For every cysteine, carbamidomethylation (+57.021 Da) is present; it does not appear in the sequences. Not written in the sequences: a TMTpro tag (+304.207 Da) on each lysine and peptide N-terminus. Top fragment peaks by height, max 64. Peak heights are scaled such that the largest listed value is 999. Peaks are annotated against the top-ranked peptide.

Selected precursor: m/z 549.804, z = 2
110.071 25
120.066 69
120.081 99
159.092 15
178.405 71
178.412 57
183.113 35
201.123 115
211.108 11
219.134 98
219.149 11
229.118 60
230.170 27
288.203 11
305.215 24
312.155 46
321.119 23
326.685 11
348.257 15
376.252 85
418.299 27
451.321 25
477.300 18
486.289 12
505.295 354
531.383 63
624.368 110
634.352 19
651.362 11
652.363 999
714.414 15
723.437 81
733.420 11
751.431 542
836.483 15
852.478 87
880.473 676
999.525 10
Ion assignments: 120.066 [y1]; 219.134 [y2]; 376.252 [b1]; 505.295 [b2]; 652.363 [b3]; 751.431 [b4]; 880.473 [b5]; 201.123 [y2-H2O]; 634.352 [b3-H2O]; 733.420 [b4-H2O]; 348.257 [a1]; 477.300 [a2]; 624.368 [a3]; 723.437 [a4]; 852.478 [a5]; 211.108 [internal VE-H2O]; 229.118 [internal VE]; 120.081 [imm(F)]; 305.215 [intact tag]
Candidate peptides: {"AEFVEVT": 0.99}
PTMs: only the fixed ones; Elemental formula: C44[13C]7H80N8[15N]2O16; Theoretical neutral mass: 1097.5929 Da; Cleavages seen: 6 of 6; Species: Bos taurus; Observed mass: 1097.593 Da; Residues the ladder does not order: none

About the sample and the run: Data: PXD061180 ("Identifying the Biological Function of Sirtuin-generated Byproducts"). Sampled organism(s): Homo sapiens. Sample details: strain: HCT116; material: cell lysate; extract: soluble fraction after 48-58 °C heat gradient; multiplexed treatments: water control, O-acetyl-ADP-ribose, ADP-ribose, nicotinamide, NAD, AMP (1 mM each). Proteins were digested with trypsin. Fragment spectra were generated by HCD and measured on Orbitrap Fusion Lumos.